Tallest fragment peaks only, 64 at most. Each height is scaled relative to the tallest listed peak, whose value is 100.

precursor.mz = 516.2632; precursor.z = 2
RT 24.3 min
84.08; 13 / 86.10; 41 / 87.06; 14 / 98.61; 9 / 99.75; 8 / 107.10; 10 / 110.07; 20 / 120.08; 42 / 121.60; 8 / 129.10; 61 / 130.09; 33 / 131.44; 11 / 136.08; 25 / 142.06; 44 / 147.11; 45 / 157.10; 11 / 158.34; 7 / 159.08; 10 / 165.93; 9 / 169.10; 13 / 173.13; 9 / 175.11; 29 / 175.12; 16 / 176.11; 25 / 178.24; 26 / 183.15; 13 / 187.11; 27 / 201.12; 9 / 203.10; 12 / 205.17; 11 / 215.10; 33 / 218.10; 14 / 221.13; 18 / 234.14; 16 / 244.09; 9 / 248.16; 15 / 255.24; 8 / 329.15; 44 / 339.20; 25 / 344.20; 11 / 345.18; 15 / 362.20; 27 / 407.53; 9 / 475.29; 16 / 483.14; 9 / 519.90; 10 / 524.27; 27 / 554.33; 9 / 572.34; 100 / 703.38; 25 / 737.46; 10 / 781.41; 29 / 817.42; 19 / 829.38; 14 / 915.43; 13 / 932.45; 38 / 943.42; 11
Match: VDNMPIQSK
Assignment confidence: confident, 99%
Mods: none
Formula: C43H74N12O15S
Precursor mass error: +0.1 ppm
Intensity explained: 53%
Bonds covered: 8 of 8
Measured neutral mass: 1030.512 Da
Stretches of unproven order: none
Peak identities:
84.08 → imm(K-NH3)
86.10 → imm(L/I)
87.06 → imm(N)
129.10 → y1-H2O
130.09 → y1-NH3
147.11 → y1
187.11 → a2
215.10 → b2
234.14 → y2
329.15 → b3
339.20 → internal PIQ
344.20 → y3-H2O
345.18 → y3-NH3
362.20 → y3
475.29 → y4
554.33 → y5-H2O
572.34 → y5
703.38 → y6
817.42 → y7
915.43 → y8-NH3
932.45 → y8

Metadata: Material from Prevotella intermedia ATCC 25611 = DSM 20706 was analysed. Experimental condition: strain: ATCC 25611; medium: brain-heart infusion and tryptic soy broth with hemin, vitamin K and cysteine; time: 24 h growth. Digest: trypsin. The instrument used was Orbitrap Fusion Lumos.